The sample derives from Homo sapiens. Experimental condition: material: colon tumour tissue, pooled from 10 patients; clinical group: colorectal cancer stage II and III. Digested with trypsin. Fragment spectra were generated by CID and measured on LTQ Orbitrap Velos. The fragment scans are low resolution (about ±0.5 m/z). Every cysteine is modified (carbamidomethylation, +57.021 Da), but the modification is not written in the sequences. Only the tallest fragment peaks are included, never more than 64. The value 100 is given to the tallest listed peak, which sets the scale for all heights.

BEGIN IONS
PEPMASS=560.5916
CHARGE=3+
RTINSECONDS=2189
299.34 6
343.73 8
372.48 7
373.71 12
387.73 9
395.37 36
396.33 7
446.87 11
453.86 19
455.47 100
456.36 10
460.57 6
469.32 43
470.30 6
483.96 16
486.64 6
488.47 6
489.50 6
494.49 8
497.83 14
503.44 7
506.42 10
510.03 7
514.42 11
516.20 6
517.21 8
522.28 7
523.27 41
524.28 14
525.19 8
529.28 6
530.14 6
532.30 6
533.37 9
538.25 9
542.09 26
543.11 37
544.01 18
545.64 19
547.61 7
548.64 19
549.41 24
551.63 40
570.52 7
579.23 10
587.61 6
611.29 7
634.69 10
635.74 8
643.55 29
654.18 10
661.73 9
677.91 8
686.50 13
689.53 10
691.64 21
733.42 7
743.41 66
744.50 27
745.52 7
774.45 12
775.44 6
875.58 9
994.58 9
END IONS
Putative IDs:
  YYR[Methyl]NYYGYQGYR (prob. 0.99)
Mods: methylation on R3 | Chemical formula: C80H102N20O21 | Theoretical neutral mass: 1678.7528 Da | Backbone bonds with an ion: 6 of 11 | Observed mass: 1678.753 Da
Ions assigned: y6 = 743.41, a3 or b6 2+ = 469.32, y4 = 523.27, y3 = 395.37, b9 2+ = 643.55, y6 isotope = 744.50, y7 2+ = 453.86, b7 2+ = 497.83, y4 isotope = 524.28, y5 = 686.50, b5 = 774.45, y11 3+ or y4-NH3 = 506.42, b8 2+ = 579.23, b5 2+ = 387.73, b7 = 994.58, y5 2+ = 343.73, y6 2+ = 372.48, y3 isotope = 396.33, b4 = 611.29, b5 isotope = 775.44, a2 = 299.34